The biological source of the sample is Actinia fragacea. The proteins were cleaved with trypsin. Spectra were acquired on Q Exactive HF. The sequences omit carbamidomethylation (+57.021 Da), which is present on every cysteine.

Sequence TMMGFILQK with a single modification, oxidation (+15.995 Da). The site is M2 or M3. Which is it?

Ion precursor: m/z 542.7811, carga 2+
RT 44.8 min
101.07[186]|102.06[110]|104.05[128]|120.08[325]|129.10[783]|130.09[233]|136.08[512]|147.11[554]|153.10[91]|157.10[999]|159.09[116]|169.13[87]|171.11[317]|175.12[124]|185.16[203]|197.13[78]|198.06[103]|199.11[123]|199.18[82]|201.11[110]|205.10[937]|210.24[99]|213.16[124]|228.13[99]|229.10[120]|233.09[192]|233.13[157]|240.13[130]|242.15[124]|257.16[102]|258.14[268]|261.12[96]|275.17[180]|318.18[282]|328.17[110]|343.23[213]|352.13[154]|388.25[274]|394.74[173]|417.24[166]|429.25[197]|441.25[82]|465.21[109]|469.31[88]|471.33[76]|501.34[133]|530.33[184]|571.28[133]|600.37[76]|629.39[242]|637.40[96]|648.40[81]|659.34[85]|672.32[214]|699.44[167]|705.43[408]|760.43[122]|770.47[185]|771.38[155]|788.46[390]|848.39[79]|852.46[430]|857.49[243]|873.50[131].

Take b2 at 233.09 and y7 at 852.46: this evidence fits M3 and not M2. The site turns out to be M3: TMM(+15.99)GFILQK.

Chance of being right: 99%
Peak assignments: imm. Q (101.07) | imm. M (104.05) | imm. F (120.08) | y1-18 (129.10) | y1-17 (130.09) | y1 (147.11) | a2 (205.10) | b2 (233.09) | y2-18 (257.16) | y2-17 (258.14) | y2 (275.17) | int(GFI) (318.18) | a3 (352.13) | y3 (388.25) | int(M(+15.99)GFI) (465.21) | y4 (501.34) | y5 (648.40) | y6 (705.43) | y7-64 (788.46) | y7 (852.46)